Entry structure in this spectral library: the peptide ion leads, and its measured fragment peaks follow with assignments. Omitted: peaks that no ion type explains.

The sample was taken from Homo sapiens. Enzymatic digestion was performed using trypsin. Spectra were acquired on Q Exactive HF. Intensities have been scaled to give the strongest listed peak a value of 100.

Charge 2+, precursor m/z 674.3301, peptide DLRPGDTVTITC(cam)
133.043;14 = immonium C(cam)
179.048;73 = y1
280.096;100 = y2
385.219;14 = b3
654.322;21 = b6
755.375;17 = b7
854.428;23 = b8
955.480;45 = b9
1040.574;36 = a10
1068.565;20 = b10
Estimated confidence: 0.99

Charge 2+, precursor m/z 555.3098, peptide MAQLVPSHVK
110.071;12 = immonium H
147.113;28 = y1
175.090;29 = a2
203.085;15 = b2
284.167;8 = y5^2
313.188;10 = internal-AQL
322.150;13 = internal-PSH
331.143;47 = b3
383.238;7 = y3
421.217;20 = internal-VPSH
444.224;13 = b4
470.272;9 = y4
567.325;100 = y5
666.395;36 = y6
779.478;30 = y7
890.516;9 = y8-NH3
907.538;6 = y8
Estimated confidence: 0.99

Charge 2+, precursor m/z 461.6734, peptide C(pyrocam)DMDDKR
112.087;7 = immonium R-NH3
116.016;5 = a1
175.119;63 = y1
231.043;10 = a2
259.039;10 = b2
267.138;11 = y4^2
303.214;100 = y2
324.146;3 = y5-NH3^2
332.658;33 = y5^2
390.079;6 = b3
390.170;5 = y6^2
418.241;40 = y3
452.665;9 = prec-H2O^2
533.267;71 = y4
664.310;17 = y5
Estimated confidence: 0.90

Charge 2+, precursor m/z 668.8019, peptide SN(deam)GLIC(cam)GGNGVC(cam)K
133.043;19 = immonium C(cam)
147.113;42 = y1
203.067;15 = b2
260.085;39 = b3
286.140;21 = internal-N(deam)GL
307.144;74 = y2
345.176;100 = a4
373.171;49 = b4
388.162;17 = internal-IC(cam)GG
458.264;33 = a5
463.229;24 = y4
468.245;14 = b5-H2O
486.256;12 = b5
577.277;8 = y5
634.294;12 = y6
691.319;50 = y7
851.351;77 = y8
964.433;21 = y9
Estimated confidence: 0.98

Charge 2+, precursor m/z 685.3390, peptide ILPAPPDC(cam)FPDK
120.081;5 = immonium F
129.102;12 = y1-H2O
141.102;21 = internal-PA-CO
147.113;11 = y1
169.097;22 = internal-PA
199.180;19 = a2
227.175;10 = b2
244.130;4 = y2-H2O
282.182;2 = internal-LPA
310.140;2 = internal-PPD
324.229;3 = b3
359.195;6 = y3
439.688;6 = y7^2
470.169;2 = internal-PPDC(cam)
488.215;100 = y8^2
666.285;6 = y5
781.317;4 = y6
878.369;23 = y7
975.421;49 = y8
1046.464;5 = y9
1143.512;10 = y10
Estimated confidence: 0.90